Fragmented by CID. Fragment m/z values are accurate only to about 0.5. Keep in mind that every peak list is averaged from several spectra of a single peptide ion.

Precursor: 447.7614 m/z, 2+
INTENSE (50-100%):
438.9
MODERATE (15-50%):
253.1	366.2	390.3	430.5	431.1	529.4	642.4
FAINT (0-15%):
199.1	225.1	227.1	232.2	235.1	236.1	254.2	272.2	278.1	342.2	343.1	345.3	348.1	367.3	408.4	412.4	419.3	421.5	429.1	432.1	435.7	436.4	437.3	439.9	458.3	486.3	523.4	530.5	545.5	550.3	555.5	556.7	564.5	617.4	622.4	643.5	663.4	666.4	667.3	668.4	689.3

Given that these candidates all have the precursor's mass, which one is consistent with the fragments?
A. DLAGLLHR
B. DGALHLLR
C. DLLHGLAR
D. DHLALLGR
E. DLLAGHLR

Choice D, DHLALLGR. Matched b and y fragment ions: 2 for A, 1 for B, 3 for C, 11 for D and 3 for E.

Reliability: confident
Peak identities:
ion	m/z
y2	232.2
b2-H2O	235.1
b2	253.1
y3	345.3
b3-H2O	348.1
b3	366.2
b3 isotope	367.3
y7^2	390.3
b4	437.3
precursor-H2O^2	438.9
y4	458.3
y5	529.4
y5 isotope	530.5
b5	550.3
y6	642.4
y6 isotope	643.5
b6	663.4